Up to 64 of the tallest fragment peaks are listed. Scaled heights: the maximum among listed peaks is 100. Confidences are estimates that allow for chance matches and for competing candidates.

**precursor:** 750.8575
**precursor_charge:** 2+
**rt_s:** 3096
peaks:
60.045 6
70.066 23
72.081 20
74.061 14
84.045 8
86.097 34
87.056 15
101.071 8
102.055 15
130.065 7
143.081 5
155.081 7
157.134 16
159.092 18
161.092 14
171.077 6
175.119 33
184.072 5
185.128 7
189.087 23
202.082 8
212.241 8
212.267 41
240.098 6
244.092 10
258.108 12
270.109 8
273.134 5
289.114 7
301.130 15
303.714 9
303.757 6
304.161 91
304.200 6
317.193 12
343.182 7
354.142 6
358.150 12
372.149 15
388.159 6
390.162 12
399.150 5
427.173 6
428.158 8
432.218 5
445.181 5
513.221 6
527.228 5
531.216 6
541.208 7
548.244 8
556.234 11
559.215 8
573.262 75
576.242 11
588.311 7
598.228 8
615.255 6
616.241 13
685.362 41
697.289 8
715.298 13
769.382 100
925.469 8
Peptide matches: {"TSSNWGVPVPGDER": "almost certain"}
Matched intensity: 69%
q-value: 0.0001
Precursor neutral mass: 1499.700 Da
Order taken from the database: T1-S2, S3-N4, G6-V7, P8-V9, P10-D12
Identified fragments: 60.045 -> imm(S); 70.066 -> imm(P); 72.081 -> imm(V); 74.061 -> a1; 84.045 -> imm(E-H2O); 87.056 -> imm(N); 102.055 -> imm(E); 155.081 -> int. PG; 159.092 -> imm(W); 161.092 -> a2; 171.077 -> b2-H2O; 175.119 -> y1; 184.072 -> int. SN-H2O; 189.087 -> b2; 202.082 -> int. SN; 258.108 -> b3-H2O; 270.109 -> int. PGD; 273.134 -> int. NW-CO; 289.114 -> int. SSN; 301.130 -> int. NW; 304.161 -> y2; 358.150 -> int. NWG; 372.149 -> b4-H2O; 388.159 -> int. SNW; 390.162 -> b4; 399.150 -> int. PGDE; 445.181 -> int. SNWG; 548.244 -> a5; 556.234 -> y5-NH3; 559.215 -> b5-NH3; 573.262 -> y5; 576.242 -> b5; 615.255 -> b6-H2O; 616.241 -> b6-NH3; 715.298 -> b7-NH3; 769.382 -> y7; 925.469 -> y9

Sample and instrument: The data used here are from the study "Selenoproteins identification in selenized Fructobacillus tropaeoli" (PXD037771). Sample organism: Fructobacillus tropaeoli. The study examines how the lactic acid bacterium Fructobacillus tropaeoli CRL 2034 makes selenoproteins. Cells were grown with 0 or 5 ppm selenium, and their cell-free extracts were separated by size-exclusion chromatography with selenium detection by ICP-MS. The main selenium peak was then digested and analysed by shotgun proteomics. Conditions of this sample: strain: CRL 2034; material: cell-free extract; medium: MRSf; time: 24 h growth; extract: size-exclusion chromatography selenium peak fraction, trypsin digest. Enzyme: trypsin. Spectra were recorded on Q Exactive HF using HCD fragmentation.